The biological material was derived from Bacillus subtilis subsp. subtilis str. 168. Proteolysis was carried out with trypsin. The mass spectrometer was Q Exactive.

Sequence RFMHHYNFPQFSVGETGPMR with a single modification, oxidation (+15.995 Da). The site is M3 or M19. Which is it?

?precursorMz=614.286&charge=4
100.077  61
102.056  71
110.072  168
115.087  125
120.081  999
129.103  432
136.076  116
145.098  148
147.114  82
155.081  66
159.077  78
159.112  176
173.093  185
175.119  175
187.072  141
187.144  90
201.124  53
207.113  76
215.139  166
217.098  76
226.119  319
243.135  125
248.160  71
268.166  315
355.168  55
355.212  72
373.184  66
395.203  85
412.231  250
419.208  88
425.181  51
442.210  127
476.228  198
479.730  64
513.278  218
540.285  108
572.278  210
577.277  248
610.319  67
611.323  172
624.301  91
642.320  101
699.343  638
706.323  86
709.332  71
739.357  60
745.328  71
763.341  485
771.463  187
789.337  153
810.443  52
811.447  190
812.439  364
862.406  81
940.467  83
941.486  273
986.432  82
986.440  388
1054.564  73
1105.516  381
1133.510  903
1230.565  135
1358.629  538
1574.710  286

With the modification at M19, the peptide reads RFMHHYNFPQFSVGETGPM[Oxidation]R. There is a fit between y7 at 763.341, b8 at 1133.510 and b10 at 1358.629 and M19, and none between y7 at 763.341, b8 at 1133.510 and b10 at 1358.629 and M3.

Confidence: 99%
Peak annotations: [(175.119, "y1 +R"), (419.208, "y3 +PM[Oxidation]"), (476.228, "y4 +G"), (577.277, "y5 +T"), (706.323, "y6 +E"), (763.341, "y7 +G"), (862.406, "y8 +V"), (572.278, "b4"), (709.332, "b5 +H"), (355.168, "b5++"), (986.440, "b7 +YN"), (1133.510, "b8 +F"), (1230.565, "b9 +P"), (1358.629, "b10 +Q"), (355.212, "y3-CH4SO"), (412.231, "y4-CH4SO"), (513.278, "y5-CH4SO"), (642.320, "y6-CH4SO"), (699.343, "y7-CH4SO"), (745.328, "y7-H2O"), (1574.710, "b12-H2O"), (1105.516, "a8"), (155.081, "int GP"), (159.077, "int TG"), (187.072, "int GE"), (226.119, "int PQ"), (425.181, "int YNF"), (102.056, "imm E"), (110.072, "imm H"), (120.081, "imm F"), (136.076, "imm Y")]